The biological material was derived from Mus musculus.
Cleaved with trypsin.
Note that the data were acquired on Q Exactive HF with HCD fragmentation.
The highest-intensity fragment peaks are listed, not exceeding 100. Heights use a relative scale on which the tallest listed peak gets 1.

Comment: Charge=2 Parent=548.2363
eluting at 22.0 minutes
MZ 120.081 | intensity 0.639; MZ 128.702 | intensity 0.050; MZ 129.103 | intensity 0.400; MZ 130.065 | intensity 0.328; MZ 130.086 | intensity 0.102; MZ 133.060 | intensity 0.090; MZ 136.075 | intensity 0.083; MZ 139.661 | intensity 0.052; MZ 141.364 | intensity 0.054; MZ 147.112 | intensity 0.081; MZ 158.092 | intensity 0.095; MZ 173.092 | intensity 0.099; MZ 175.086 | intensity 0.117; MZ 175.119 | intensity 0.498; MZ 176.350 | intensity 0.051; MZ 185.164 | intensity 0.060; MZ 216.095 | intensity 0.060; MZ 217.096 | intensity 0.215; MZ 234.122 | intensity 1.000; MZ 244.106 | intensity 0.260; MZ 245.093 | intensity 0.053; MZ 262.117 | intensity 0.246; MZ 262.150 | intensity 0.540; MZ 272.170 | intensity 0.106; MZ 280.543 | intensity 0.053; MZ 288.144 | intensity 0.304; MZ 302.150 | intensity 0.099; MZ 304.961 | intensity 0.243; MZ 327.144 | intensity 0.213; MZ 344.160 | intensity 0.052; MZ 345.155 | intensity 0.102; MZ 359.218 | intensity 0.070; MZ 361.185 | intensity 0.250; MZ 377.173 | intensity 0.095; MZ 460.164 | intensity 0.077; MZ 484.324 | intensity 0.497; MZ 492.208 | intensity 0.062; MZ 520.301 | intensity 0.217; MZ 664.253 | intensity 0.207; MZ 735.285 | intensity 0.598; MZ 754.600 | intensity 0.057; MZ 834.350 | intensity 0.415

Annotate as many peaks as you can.
y1 175.119
y2 262.150
y3 377.173
y4 492.208
y6 664.253
y7 735.285
y8 834.350
b2 262.117
b3 361.185
y1-NH3 158.092
b2-H2O 244.106
b2-NH3 245.093
b3-NH3 344.160
a2 234.122
immonium F 120.081

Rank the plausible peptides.
NFVAGDDDSR [near certain, 99%]

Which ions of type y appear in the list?
y1, y2, y3, y4, y6, y7 and y8.

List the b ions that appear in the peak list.
b2 and b3.

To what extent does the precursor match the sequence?
The calculated m/z comes out at 548.2387, for an error of -4.4 ppm.